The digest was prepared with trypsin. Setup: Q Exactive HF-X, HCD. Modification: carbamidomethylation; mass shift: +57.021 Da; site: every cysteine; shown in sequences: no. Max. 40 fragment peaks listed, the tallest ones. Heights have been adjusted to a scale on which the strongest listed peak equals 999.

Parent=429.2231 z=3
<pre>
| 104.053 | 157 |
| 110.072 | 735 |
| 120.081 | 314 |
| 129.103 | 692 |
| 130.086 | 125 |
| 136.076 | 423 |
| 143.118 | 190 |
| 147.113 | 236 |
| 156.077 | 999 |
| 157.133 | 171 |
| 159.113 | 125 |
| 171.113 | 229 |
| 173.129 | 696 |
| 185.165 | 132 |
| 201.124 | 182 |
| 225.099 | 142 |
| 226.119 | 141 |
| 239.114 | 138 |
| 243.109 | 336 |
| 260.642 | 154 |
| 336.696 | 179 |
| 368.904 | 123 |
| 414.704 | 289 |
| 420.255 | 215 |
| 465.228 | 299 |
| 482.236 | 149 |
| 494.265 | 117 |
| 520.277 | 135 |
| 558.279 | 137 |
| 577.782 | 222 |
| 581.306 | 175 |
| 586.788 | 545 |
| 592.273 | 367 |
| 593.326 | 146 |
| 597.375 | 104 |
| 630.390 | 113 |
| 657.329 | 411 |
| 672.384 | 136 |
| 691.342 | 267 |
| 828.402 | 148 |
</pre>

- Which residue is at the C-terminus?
  Histidine, written H.

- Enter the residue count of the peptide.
  Its length is 12 residues.

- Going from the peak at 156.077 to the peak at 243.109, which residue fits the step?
  Observed 87.032, residue mass 87.032, matched to serine (S).

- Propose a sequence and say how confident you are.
  1. LGSVTHVTTFSH [0.99]

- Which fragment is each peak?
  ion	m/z
immonium H	110.072
immonium F	120.081
a_2	143.118
y_1	156.077
b_2	171.113
internal-VT-28	173.129
internal-VT	201.124
y_2-18	225.099
internal-TH	239.114
y_2	243.109
y_7^2+	414.704
y_8^2+	465.228
y_10^2+	558.279
y_11-18^2+	577.782
y_11^2+	586.788
y_5	592.273
y_6	691.342
y_7	828.402

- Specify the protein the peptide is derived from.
  Smoothelin (Smtn, Q921U8), residues 519 to 530.

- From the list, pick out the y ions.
  y1, y2, y5, y6, y7, y8, y10 and y11.

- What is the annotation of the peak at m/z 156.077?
  m/z 156.077 is identified as y_1, representing the last residue (H), charge 1+.

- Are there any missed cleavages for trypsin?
  Zero missed sites.